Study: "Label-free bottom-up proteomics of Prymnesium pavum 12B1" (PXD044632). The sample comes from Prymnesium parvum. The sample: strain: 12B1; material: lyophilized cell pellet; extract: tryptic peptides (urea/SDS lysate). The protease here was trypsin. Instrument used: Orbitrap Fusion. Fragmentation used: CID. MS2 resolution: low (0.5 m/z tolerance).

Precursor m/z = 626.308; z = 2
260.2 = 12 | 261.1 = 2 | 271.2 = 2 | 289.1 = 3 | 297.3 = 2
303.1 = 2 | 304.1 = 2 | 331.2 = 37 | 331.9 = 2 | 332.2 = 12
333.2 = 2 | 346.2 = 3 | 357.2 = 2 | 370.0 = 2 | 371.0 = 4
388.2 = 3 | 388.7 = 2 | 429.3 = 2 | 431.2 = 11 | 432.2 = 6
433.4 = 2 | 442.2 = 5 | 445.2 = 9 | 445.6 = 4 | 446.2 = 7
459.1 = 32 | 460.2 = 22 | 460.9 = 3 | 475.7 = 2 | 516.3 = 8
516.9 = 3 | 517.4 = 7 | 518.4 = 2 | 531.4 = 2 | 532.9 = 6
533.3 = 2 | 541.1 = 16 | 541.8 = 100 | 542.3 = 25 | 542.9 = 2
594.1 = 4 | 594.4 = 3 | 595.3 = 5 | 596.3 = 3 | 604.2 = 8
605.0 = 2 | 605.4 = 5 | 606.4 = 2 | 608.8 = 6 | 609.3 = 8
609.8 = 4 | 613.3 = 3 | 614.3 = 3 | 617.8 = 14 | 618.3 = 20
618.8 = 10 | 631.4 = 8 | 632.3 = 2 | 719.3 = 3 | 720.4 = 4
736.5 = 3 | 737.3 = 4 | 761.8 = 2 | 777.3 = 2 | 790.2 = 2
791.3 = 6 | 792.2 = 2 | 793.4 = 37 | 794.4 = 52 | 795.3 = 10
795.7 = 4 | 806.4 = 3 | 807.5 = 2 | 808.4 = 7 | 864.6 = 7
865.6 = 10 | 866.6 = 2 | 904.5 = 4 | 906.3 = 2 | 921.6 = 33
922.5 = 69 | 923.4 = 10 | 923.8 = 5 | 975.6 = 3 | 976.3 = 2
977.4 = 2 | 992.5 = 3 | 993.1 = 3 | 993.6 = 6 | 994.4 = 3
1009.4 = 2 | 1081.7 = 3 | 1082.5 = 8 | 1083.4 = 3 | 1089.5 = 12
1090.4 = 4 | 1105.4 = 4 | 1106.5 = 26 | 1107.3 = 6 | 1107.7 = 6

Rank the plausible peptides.
GLC[Carbamidomethyl]GAYNANAIK
Confidence in the match: very strong

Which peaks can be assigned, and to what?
[(260.2, "y2"), (303.1, "a3"), (331.2, "b3 or y3"), (388.2, "b4"), (431.2, "a5"), (445.2, "y4"), (459.1, "b5"), (516.3, "y5"), (541.1, "y10 2+"), (604.2, "b6-H2O"), (618.3, "parent-NH3 2+"), (719.3, "b7-NH3"), (793.4, "y7"), (864.6, "y8"), (921.6, "y9"), (992.5, "b10"), (1105.4, "b11")]